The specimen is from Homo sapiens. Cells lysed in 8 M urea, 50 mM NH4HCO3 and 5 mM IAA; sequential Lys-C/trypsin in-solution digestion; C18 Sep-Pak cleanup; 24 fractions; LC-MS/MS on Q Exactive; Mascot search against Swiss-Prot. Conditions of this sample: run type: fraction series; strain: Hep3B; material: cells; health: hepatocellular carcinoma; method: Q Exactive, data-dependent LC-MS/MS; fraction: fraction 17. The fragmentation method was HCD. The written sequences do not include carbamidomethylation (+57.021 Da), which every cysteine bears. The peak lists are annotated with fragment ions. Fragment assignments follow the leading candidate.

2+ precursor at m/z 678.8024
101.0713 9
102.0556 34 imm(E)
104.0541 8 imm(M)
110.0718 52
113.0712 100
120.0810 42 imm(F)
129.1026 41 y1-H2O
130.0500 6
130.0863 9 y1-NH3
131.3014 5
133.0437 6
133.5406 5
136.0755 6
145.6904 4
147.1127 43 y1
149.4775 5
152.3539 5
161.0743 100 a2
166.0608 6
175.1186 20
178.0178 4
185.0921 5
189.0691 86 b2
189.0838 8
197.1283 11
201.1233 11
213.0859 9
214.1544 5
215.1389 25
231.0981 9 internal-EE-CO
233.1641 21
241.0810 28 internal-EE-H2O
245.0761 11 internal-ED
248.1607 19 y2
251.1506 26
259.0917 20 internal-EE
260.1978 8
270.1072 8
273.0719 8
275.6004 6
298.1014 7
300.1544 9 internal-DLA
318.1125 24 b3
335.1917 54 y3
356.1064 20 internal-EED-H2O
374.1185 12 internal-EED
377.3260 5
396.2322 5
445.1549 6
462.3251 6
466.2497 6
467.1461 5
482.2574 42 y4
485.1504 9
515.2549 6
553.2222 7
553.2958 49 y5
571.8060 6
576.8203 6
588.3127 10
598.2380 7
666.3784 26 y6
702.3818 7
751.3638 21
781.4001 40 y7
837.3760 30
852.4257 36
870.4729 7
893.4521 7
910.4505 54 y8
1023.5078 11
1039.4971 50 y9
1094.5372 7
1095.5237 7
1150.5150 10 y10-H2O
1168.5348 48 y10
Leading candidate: GMEEEDLAFSTK (0.99)
Precursor mass error: -0.9 ppm | Taxon: Homo sapiens